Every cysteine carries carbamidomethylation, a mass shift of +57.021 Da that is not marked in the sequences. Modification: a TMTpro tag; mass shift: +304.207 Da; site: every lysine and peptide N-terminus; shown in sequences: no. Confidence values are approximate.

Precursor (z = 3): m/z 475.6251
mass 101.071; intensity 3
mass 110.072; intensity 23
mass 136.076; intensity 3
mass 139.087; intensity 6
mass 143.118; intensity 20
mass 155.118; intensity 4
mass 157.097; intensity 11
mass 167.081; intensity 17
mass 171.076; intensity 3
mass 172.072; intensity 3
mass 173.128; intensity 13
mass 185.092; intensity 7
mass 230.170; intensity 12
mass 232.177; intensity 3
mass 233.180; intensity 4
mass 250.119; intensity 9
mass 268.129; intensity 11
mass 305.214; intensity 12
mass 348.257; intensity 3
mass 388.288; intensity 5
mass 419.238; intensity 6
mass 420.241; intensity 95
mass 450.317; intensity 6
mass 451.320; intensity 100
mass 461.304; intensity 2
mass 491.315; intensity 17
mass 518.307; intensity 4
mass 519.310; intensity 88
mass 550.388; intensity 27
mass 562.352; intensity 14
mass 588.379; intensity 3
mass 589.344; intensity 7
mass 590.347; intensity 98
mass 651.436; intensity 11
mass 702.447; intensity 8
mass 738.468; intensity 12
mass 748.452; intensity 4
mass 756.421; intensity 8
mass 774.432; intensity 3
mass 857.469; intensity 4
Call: DVAPSTVK
Certainty: 99%
Mods: only the fixed ones
Elemental formula: C51[13C]14H111N11[15N]4O19
Calculated mass: 1423.8532 Da
Mass error: +0.2 ppm
Share of listed intensity explained: 76%
Cleavages seen: 7 of 7
Interpreted peaks:
y1: 451.320
y2: 550.388
y3: 651.436
y4: 738.468
b1: 420.241
b2: 519.310
b3: 590.347
b5: 774.432
b5-H2O: 756.421
b6-H2O: 857.469
a2: 491.315
a3: 562.352
PS-CO internal: 157.097
PS-H2O internal: 167.081
PS internal: 185.092
cleaved tag: 305.214

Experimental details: The sample was obtained from Homo sapiens. The sample: strain: PC3; fraction: 8. Proteins were cut into peptides with trypsin. For these measurements the instrument was Q Exactive and fragmentation was done by HCD.